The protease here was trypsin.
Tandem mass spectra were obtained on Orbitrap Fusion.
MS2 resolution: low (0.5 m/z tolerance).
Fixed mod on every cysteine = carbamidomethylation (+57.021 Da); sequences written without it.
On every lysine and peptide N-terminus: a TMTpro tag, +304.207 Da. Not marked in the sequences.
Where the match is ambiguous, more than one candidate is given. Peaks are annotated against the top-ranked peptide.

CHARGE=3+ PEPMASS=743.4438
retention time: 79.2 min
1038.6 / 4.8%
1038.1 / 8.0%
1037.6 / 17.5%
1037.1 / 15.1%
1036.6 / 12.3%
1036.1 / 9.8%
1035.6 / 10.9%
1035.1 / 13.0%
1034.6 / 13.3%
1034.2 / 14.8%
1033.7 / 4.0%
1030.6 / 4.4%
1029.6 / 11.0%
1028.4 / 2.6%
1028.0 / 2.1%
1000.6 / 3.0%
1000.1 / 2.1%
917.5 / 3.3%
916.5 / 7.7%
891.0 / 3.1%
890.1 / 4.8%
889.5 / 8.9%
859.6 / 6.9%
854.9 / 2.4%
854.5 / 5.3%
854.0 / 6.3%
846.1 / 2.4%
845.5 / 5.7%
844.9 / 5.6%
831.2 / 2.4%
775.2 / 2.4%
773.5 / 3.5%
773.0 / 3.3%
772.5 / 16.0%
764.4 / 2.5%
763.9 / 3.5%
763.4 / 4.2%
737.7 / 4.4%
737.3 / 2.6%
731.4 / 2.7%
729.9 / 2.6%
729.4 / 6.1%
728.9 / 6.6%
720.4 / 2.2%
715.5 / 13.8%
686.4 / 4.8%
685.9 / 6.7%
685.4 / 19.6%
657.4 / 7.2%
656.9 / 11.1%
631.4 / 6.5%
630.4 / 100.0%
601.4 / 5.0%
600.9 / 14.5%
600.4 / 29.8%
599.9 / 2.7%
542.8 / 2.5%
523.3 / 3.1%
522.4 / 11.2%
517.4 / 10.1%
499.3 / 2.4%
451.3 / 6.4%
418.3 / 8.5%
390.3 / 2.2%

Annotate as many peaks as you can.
[(451.3, "y1"), (522.4, "y2"), (685.4, "y3"), (772.5, "y4"), (859.6, "y5"), (916.5, "y6"), (1029.6, "y7"), (600.4, "b5^2"), (656.9, "b6^2"), (854.0, "b10^2"), (889.5, "b11^2"), (523.3, "y2 iso1"), (917.5, "y6 iso1"), (1030.6, "y7 iso1")]

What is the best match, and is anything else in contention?
KLFSDLGSSYAK
Chance of being right: 99%

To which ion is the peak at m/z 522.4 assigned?
Peak m/z 522.4 -> y2: the last 2 residues (AK), charge 1+.

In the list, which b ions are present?
b5, b6, b10 and b11.